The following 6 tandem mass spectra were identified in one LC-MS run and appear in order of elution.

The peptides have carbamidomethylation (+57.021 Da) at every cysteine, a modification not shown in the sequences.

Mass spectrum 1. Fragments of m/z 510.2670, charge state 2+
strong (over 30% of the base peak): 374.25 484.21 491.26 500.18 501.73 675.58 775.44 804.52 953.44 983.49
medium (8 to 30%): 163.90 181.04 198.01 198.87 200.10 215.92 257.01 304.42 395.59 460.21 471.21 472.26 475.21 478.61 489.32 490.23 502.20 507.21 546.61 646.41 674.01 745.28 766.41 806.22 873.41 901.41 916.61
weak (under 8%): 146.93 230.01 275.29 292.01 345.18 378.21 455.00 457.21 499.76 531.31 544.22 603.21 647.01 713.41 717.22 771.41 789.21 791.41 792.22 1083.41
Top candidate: SQEWDVKK
Assignment confidence: 99%
PTMs: none; Elemental formula: C45H70N12O15; Share of listed intensity explained: 32%; Neutral mass: 1018.519 Da
Marked peaks: y2 = 275.29, y3 = 374.25, y4 = 489.32, y5 = 675.58, y6 = 804.52, b3 = 345.18, b4 = 531.31, b5 = 646.41, b6 = 745.28, b7 = 873.41, y4-17 = 472.26, b2-18 = 198.01, precursor-18(2+) = 501.73

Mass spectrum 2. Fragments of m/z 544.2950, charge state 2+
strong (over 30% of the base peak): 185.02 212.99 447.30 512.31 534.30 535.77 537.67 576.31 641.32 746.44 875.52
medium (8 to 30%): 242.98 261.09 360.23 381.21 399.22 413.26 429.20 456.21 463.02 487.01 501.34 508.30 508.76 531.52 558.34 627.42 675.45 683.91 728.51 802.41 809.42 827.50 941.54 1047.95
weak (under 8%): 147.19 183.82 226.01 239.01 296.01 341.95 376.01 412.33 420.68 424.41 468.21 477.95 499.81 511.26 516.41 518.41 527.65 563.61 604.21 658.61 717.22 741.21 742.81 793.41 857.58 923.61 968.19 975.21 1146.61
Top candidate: IVEAVESVNK
Assignment confidence: 99%
PTMs: none; Elemental formula: C47H82N12O17; Share of listed intensity explained: 54%; Neutral mass: 1086.575 Da
Marked peaks: y1 = 147.19, y2 = 261.09, y3 = 360.23, y4 = 447.30, y5 = 576.31, y6 = 675.45, y7 = 746.44, y8 = 875.52, b2 = 212.99, b4 = 413.26, b5 = 512.31, b6 = 641.32, b7 = 728.51, b8 = 827.50, b9 = 941.54, y5-18 = 558.34, y8-18 = 857.58, b8-18 = 809.42, b9-18 = 923.61, y4-18 or y8-18(2+) = 429.20

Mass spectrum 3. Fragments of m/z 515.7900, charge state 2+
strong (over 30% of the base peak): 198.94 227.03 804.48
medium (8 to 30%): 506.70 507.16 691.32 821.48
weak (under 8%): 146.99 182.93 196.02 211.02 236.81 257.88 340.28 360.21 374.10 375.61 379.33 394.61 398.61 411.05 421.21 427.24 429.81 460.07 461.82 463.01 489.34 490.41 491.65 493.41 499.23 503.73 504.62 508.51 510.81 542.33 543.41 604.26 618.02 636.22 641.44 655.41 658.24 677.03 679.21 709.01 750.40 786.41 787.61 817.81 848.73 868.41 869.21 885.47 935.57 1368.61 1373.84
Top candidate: IILSDENVK
Assignment confidence: 99%
PTMs: none; Elemental formula: C45H79N11O16; Share of listed intensity explained: 50%; Neutral mass: 1029.565 Da
Marked peaks: y1 = 146.99, y3 = 360.21, y4 = 489.34, y5 = 604.26, y6 = 691.32, y7 = 804.48, b2 = 227.03, b3 = 340.28, b4 = 427.24, b5 = 542.33, precursor-18(2+) = 506.70

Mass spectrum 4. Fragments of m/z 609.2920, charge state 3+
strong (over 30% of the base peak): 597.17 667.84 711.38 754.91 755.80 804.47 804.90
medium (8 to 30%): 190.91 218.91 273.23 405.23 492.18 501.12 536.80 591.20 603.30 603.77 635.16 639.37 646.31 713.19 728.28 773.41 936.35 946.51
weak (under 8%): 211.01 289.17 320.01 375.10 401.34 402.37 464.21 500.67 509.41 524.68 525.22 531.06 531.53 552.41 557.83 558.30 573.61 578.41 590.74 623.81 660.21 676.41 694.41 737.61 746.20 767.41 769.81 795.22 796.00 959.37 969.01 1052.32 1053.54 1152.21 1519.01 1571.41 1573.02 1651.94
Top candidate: AFVSSGYNPEKPMENR
Assignment confidence: 99%
PTMs: none; Elemental formula: C79H120N22O26S; Share of listed intensity explained: 55%; Neutral mass: 1824.854 Da
Marked peaks: y2 = 289.17, y5 = 646.31, y8(2+) = 501.12, y9(2+) = 557.83, y11(2+) = 667.84, y12(2+) = 711.38, y13(2+) = 754.91, y14(2+) = 804.47, y14(3+) = 536.80, b2 = 218.91, b4 = 405.23, b5 = 492.18, b10 = 1052.32, b11(2+) = 591.20, b7-18 = 694.41, a2 = 190.91, a5 = 464.21, y10(2+) or b12(2+) = 639.37, precursor-18(3+) = 603.30

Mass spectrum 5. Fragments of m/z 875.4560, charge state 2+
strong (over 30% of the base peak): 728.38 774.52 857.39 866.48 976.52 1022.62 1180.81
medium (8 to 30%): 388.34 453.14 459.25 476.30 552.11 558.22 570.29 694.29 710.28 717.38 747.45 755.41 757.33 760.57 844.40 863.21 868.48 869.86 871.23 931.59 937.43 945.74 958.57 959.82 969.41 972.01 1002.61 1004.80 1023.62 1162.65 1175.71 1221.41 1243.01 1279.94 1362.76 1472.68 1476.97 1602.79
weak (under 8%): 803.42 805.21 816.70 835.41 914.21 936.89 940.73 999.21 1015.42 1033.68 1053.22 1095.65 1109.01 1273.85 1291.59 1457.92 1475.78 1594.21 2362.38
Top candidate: ELDIVSAFTGEEALQK
Assignment confidence: 99%
PTMs: none; Elemental formula: C77H124N18O28; Share of listed intensity explained: 59%; Neutral mass: 1748.897 Da
Marked peaks: y3 = 388.34, y4 = 459.25, y6 = 717.38, y7 = 774.52, y9 = 1022.62, y11 = 1180.81, y12 = 1279.94, b5 = 570.29, b7 = 728.38, b9 = 976.52, b10 = 1033.68, b11 = 1162.65, b12 = 1291.59, b13 = 1362.76, b14 = 1475.78, y7-17 = 757.33, y15-18 = 1602.79, b4-18 = 453.14, b7-18 = 710.28, b8-18 = 857.39, b9-18 = 958.57, b10-18 = 1015.42, b12-18 = 1273.85, b14-18 = 1457.92, precursor-18(2+) = 866.48, y9+i = 1023.62

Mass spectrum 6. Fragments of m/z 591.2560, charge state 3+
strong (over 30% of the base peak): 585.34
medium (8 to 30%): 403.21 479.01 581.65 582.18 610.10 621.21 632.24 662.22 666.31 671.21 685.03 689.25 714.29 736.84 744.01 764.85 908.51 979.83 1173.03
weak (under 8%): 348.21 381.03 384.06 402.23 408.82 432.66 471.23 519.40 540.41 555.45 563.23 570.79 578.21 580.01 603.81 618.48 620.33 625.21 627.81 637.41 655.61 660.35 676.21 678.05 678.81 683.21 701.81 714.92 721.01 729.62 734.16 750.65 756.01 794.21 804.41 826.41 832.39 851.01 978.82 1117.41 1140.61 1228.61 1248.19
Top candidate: TWNMEMFAEVMGTPK
Assignment confidence: 98%
PTMs: none; Elemental formula: C78H118N18O23S3; Share of listed intensity explained: 32%; Neutral mass: 1770.746 Da
Marked peaks: y6 = 632.24, y8 = 832.39, b5 = 662.22, b9 = 1140.61, b9(2+) = 570.79, b12(2+) = 714.29, b13(2+) = 764.85, precursor-18(3+) = 585.34

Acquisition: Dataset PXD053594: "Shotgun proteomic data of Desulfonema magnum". This sample is of Desulfonema magnum str. Montpellier origin. Sample conditions: material: cells; medium: benzoate; extract: whole-cell lysate, in-solution tryptic digest (shotgun). For digestion, trypsin was used. Acquired on Bruker Daltonics amaZon series. Fragment masses are of low resolution, good to about 0.5 m/z.